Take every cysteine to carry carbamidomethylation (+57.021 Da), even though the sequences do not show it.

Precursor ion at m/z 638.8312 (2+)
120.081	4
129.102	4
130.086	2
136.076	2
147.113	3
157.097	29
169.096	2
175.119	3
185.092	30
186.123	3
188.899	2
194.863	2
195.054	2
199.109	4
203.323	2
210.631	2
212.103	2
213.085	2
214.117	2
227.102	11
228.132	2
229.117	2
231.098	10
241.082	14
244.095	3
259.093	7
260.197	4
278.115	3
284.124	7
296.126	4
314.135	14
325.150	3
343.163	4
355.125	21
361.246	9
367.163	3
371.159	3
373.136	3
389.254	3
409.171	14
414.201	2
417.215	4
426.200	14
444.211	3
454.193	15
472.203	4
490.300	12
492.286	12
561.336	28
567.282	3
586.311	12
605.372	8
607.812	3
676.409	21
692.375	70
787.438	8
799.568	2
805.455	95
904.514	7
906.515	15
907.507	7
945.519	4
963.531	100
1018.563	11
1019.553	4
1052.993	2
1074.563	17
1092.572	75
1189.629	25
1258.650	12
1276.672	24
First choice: SPEGTIMATLTR
Posterior probability: 99%
Competing matches: nothing close
PTMs: none | Formula: C53H93N15O19S | Theoretical neutral mass: 1275.6493 Da | Mass error: -1.1 ppm | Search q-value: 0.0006
Ion assignments: 157.097 is a2 | 175.119 is y1 | 185.092 is b2 | 199.109 is int. PE-CO | 227.102 is int. PE | 284.124 is int. PEG | 296.126 is b3-H2O | 314.135 is b3 | 343.163 is a4 | 371.159 is b4 | 389.254 is y3 | 417.215 is int. TIMA | 444.211 is a5 | 454.193 is b5-H2O | 472.203 is b5 | 490.300 is y4 | 561.336 is y5 | 567.282 is b6-H2O | 586.311 is y11-H2O^2+ | 692.375 is y6 | 787.438 is y7-H2O | 805.455 is y7 | 906.515 is y8 | 945.519 is y9-H2O | 963.531 is y9 | 1074.563 is y10-H2O | 1092.572 is y10 | 1189.629 is y11

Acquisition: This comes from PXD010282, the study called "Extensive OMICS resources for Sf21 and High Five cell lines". The study's record names Spodoptera frugiperda and Trichoplusia ni. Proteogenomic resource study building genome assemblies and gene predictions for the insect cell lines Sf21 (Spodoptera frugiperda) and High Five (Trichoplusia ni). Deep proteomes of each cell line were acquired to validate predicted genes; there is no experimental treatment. Recorded for this sample: strain: High Five; material: cells; extract: tryptic peptides, high pH reversed-phase prefractionated; method: MaxQuant Andromeda peak list, HCD FTMS. Enzymatic digestion was performed using trypsin. Note that fragments of known charge are reported as if singly charged.